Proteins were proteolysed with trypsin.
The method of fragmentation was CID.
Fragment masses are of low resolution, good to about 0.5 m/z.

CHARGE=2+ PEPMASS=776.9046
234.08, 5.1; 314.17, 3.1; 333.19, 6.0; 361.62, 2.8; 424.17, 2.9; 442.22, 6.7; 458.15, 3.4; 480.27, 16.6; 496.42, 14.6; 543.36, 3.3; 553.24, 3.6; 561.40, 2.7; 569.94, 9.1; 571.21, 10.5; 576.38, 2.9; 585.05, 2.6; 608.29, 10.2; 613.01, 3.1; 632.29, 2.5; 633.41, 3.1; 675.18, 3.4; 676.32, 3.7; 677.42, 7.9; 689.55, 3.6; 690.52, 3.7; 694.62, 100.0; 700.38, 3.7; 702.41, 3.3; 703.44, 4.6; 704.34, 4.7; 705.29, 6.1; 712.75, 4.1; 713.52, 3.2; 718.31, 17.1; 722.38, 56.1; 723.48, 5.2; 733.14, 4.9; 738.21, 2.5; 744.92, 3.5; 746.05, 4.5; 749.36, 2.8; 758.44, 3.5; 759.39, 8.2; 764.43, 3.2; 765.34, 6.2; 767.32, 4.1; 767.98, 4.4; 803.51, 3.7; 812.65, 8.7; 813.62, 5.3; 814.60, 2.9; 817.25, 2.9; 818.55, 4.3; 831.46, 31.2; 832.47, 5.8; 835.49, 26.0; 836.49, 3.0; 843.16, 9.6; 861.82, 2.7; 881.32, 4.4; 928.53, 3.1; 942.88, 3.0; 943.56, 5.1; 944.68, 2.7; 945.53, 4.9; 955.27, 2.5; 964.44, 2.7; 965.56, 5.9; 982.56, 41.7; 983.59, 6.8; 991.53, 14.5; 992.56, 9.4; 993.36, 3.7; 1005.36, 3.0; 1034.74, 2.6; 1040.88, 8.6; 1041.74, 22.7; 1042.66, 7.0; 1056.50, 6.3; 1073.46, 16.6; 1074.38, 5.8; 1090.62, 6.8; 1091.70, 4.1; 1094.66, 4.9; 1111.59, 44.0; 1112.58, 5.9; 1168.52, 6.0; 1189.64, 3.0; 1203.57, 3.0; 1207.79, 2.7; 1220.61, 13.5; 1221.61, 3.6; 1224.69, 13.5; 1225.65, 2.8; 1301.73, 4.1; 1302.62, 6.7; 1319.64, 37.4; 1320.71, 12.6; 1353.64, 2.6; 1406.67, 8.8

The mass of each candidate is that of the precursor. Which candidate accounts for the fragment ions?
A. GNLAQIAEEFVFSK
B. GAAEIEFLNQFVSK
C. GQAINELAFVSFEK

B (GAAEIEFLNQFVSK). Count the b and y ions that match: 5 for A, 22 for B and 3 for C.

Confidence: 99%
Annotation:
m/z 234.08: y(2)
m/z 333.19: y(3)
m/z 424.17: b(5)-H2O
m/z 442.22: b(5)
m/z 480.27: y(4)
m/z 543.36: a(6)
m/z 553.24: b(6)-H2O
m/z 571.21: b(6)
m/z 608.29: y(5)
m/z 700.38: b(7)-H2O
m/z 718.31: b(7)
m/z 722.38: y(6)
m/z 723.48: y(6) M+1
m/z 831.46: b(8)
m/z 832.47: b(8) M+1
m/z 835.49: y(7)
m/z 836.49: y(7) M+1
m/z 928.53: b(9)-NH3
m/z 945.53: b(9)
m/z 964.44: y(8)-H2O
m/z 965.56: y(8)-NH3
m/z 982.56: y(8)
m/z 983.59: y(8) M+1
m/z 1056.50: b(10)-NH3
m/z 1073.46: b(10)
m/z 1074.38: b(10) M+1
m/z 1111.59: y(9)
m/z 1112.58: y(9) M+1
m/z 1203.57: b(11)-NH3
m/z 1220.61: b(11)
m/z 1221.61: b(11) M+1
m/z 1224.69: y(10)
m/z 1225.65: y(10) M+1
m/z 1301.73: b(12)-H2O
m/z 1302.62: b(12)-NH3
m/z 1319.64: b(12)
m/z 1320.71: b(12) M+1
m/z 1353.64: y(11)
m/z 1406.67: b(13)